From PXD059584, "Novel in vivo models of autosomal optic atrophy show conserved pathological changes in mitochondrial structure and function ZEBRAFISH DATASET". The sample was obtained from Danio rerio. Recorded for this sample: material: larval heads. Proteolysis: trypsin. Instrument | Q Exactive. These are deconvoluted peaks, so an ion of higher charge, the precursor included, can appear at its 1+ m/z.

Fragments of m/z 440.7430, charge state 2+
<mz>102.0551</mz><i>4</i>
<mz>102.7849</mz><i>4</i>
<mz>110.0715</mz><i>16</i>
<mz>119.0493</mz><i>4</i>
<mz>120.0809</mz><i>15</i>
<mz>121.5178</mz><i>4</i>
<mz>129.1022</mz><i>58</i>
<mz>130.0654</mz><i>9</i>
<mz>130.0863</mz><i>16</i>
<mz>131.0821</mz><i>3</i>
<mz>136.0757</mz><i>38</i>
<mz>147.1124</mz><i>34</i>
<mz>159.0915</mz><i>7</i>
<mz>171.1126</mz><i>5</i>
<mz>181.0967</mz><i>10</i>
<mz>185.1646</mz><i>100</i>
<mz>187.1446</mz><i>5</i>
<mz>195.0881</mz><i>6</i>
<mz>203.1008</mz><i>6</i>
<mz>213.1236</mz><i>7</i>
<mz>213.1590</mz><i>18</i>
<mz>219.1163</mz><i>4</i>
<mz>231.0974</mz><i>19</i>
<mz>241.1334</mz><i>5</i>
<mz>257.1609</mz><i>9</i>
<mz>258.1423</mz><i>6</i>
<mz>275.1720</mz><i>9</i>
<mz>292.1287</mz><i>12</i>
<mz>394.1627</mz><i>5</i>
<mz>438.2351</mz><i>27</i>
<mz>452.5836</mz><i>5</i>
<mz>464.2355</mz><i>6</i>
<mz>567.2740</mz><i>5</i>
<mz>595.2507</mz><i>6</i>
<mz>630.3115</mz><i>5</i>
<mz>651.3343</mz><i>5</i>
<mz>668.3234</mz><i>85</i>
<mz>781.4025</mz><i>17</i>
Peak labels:
* 185.1646 = a2+
* 668.3234 = y5+
* 129.1022 = y1-H2O+
* 136.0757 = Imm-Y
* 147.1124 = y1+
* 438.2351 = y3+
* 231.0974 = internal TE
* 213.1590 = b2+
* 781.4025 = y6+
* 130.0863 = y1-NH3+
* 292.1287 = internal YQ
* 275.1720 = y2+
* 257.1609 = y2-H2O+
* 203.1008 = internal TE-CO
* 258.1423 = y2-NH3+
* 394.1627 = internal TEY
* 567.2740 = y4+
* 102.0551 = Imm-E
Possible identities:
#1 VITEYQK | firm, 99%
Protein match: N-acetylneuraminate-9-phosphate synthase (nansa, Q6P0K4); Protein positions: 199-205; Taxon: Danio rerio; Observed mass: 879.471 Da